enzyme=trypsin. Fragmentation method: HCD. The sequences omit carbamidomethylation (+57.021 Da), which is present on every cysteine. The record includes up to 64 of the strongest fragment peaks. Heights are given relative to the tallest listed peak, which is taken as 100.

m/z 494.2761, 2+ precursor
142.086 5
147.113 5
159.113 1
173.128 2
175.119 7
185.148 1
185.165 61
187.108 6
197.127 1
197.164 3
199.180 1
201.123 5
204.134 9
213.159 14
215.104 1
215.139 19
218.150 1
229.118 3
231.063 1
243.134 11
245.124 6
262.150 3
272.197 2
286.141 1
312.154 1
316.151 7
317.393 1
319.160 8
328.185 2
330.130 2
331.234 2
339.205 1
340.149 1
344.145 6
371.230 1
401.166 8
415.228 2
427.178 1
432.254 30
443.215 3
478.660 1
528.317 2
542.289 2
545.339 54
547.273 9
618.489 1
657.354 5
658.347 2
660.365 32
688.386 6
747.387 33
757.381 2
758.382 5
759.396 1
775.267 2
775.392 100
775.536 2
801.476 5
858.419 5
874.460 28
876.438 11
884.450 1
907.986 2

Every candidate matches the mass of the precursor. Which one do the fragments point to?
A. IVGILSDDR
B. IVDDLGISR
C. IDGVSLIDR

It's B: IVDDLGISR.

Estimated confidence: 99%
Matched peaks: 173.13 = int IS-CO | 175.12 = y1 | 185.17 = a2 | 187.11 = int VD-CO | 201.12 = int IS | 213.16 = b2 | 215.10 = int VD | 229.12 = int DL | 245.12 = y2-NH3 | 262.15 = y2 | 286.14 = int DLG | 328.19 = b3 | 330.13 = int VDD | 344.15 = int DDL | 371.23 = int LGIS | 401.17 = int DDLG | 415.23 = y4-NH3 | 432.25 = y4 | 443.22 = b4 | 528.32 = y5-NH3 | 545.34 = y5 | 660.37 = y6 | 757.38 = y7-H2O | 775.39 = y7 | 874.46 = y8